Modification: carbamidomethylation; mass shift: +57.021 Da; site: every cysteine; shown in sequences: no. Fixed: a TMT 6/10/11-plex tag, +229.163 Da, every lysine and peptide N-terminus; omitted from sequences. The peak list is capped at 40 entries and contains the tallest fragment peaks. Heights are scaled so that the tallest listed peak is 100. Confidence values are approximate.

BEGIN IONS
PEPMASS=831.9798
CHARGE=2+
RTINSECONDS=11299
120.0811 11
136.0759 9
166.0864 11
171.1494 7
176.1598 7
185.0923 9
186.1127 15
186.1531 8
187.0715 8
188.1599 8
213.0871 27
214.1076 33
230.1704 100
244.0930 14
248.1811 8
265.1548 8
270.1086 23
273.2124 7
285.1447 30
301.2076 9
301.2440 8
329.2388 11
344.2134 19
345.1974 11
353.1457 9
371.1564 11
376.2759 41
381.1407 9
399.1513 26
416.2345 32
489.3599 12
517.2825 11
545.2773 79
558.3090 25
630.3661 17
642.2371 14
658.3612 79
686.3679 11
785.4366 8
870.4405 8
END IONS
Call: NVDQVLM[Oxidation]ELK - 90%
Explained intensity: 27%; Protein match: Adaptor protein 2 beta subunit 1 (AP2B1, R1DKK4); Position in protein: 370-379; Taxon: Emiliania huxleyi
Fragment annotation: 230.1704: intact tag | 376.2759: y1 | 558.3090: b3 | 344.2134: b1 | 489.3599: y2 | 686.3679: b4 | 785.4366: b5

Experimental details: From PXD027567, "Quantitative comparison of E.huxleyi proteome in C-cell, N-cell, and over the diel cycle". Sample from Emiliania huxleyi. Protease used: trypsin. The peptide ions were fragmented by HCD; the mass spectrometer was Q Exactive HF.